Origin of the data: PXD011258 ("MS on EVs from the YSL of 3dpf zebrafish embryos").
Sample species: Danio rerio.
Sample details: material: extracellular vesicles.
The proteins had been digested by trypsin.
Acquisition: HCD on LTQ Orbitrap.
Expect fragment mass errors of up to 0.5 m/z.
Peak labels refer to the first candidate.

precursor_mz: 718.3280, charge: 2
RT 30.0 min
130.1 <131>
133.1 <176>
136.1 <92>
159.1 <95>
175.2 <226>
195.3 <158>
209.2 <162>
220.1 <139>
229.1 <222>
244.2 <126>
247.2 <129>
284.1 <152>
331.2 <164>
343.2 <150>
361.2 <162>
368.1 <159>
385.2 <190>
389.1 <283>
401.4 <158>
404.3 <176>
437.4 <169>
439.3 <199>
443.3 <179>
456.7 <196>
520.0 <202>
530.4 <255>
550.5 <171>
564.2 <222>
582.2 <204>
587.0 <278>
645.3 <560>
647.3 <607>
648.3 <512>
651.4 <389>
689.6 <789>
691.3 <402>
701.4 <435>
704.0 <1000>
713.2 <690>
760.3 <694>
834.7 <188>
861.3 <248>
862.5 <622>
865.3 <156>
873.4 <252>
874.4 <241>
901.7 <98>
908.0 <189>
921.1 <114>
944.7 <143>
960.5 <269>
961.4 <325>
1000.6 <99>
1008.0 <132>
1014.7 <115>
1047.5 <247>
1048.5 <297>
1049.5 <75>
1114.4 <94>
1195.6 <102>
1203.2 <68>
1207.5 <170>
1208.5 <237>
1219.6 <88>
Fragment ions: 175.2 y1, 229.1 b2, 331.2 y3, 361.2 a3, 389.1 b3, 437.4 y8^2+, 645.3 y6, 760.3 y7, 873.4 y8, 960.5 y9, 1047.5 y10, 1207.5 y11
Suggested sequence: VEC[Carbamidomethyl]SSLDGEQGVR - 99%
Elemental formula: C56H94N18O24S; Theoretical neutral mass: 1434.6409 Da; Precursor error: +0.4 ppm; Explained intensity: 21%; Bonds covered: 8 of 12; Precursor neutral mass: 1434.641 Da; Order not fixed by the main ion series: V1-E2, G8-Q10, G11-V12